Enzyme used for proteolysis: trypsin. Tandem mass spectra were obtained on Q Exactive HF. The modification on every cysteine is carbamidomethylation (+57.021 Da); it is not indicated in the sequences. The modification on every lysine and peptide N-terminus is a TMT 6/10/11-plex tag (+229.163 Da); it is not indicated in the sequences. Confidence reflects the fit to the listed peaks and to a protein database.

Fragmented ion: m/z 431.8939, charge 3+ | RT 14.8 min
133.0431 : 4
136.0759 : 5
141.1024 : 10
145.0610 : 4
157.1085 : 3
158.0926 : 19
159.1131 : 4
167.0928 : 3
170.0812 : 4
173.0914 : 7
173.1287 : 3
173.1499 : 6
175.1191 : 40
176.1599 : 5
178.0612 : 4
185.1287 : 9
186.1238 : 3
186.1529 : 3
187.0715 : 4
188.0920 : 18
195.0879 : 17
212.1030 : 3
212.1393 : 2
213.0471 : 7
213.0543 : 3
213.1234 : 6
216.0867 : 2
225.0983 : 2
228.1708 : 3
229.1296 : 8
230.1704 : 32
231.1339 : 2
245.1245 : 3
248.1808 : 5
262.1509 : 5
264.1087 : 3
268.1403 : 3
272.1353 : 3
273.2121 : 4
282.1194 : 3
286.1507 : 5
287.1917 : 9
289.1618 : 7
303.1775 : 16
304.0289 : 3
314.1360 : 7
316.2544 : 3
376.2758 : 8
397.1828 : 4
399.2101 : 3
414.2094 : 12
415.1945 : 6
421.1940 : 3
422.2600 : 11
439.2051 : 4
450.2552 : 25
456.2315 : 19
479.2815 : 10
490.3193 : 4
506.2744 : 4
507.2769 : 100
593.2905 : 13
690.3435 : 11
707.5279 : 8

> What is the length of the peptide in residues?
Length: 10 residues.

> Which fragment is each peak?
175.1191 = y(1) +R; 262.1509 = y(2) +S; 399.2101 = y(3) +H; 456.2315 = y(4) +G; 593.2905 = y(5) +H; 690.3435 = y(6) +P; 287.1917 = b(1) +G; 450.2552 = b(2) +Y; 507.2769 = b(3) +G; 157.1085 = y(1)-H2O; 158.0926 = y(1)-NH3; 245.1245 = y(2)-NH3; 439.2051 = y(4)-NH3; 422.2600 = a(2); 479.2815 = a(3); 167.0928 = internal HG-CO; 195.0879 = internal HG; 225.0983 = internal HS; 264.1087 = internal GHS-H2O; 282.1194 = internal GHS; 415.1945 = internal YGPP; 136.0759 = imm. Y; 230.1704 = tag ion

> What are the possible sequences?
GYGPPHGHSR
ID confidence: 0.99